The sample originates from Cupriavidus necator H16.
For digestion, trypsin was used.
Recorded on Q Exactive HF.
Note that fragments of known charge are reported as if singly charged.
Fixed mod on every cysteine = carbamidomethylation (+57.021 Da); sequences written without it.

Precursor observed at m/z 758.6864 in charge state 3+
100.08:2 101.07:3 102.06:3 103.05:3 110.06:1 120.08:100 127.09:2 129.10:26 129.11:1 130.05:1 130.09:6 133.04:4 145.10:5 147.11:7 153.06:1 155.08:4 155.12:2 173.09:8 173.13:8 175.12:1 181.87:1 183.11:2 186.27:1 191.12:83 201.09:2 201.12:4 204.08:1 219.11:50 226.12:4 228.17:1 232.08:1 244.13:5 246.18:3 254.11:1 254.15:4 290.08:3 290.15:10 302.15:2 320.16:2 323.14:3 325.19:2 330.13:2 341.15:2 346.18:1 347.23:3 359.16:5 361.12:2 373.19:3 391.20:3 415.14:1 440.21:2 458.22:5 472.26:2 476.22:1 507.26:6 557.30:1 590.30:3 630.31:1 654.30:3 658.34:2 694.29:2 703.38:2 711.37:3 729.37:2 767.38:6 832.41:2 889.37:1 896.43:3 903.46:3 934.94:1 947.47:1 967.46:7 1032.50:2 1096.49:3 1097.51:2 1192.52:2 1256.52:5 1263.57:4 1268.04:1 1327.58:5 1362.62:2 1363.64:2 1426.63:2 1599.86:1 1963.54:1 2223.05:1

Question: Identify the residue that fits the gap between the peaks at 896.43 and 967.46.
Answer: Delta = 71.03; match: alanine (A) (residue mass 71.04).

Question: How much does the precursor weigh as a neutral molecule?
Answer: The m/z less the proton mass (1.00728), all multiplied by 3, is 2273.037 Da.

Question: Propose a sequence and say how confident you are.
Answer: {"AFATVDDKVACEAELM[+15.9949]CTVK": "99%"}

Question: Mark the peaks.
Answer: imm. F at 120.08, a2 at 191.12, b2 at 219.11, y1-H2O at 129.10, b3 at 290.15, int TV-CO at 173.13, int AT at 173.09, y1 at 147.11, y8 at 967.46, y6 at 767.38, y1-NH3 at 130.09, y4 at 507.26, y10 at 1256.52, int DK at 244.13, y11 at 1327.58, int AT-CO at 145.10, int DDK at 359.16, int VDDK at 458.22, imm. C(cam) at 133.04, int TV at 201.12, y11-CH4SO at 1263.57, int AT-H2O at 155.08, y5-CH4SO at 590.30, b4-H2O at 373.19, y2 at 246.18, y5 at 654.30, y7 at 896.43, imm. E at 102.06, y8-CH4SO at 903.46, b4 at 391.20, int CE at 290.08, y9 at 1096.49, y3 at 347.23, y12 at 1426.63, int TV-H2O at 183.11, int VDD at 330.13, y7-NH3^2+ at 440.21, b5-H2O at 472.26, y6-CH4SO at 703.38, int ACE at 361.12, y9-CH4SO at 1032.50, int EA at 201.09, int AC at 232.08, y2-H2O at 228.17, b9 at 947.47, int AC-CO at 204.08

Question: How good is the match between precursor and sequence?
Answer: Taking 758.6865 as the calculated m/z, the error equals -0.2 ppm.

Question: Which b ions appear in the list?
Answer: b2, b3, b4 and b9.

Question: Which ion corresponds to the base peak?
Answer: m/z 120.08 is imm. F: the immonium ion of phenylalanine.

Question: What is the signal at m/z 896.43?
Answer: Identity of m/z 896.43: y7 - the last 7 residues (ELMCTVK), charge 1+.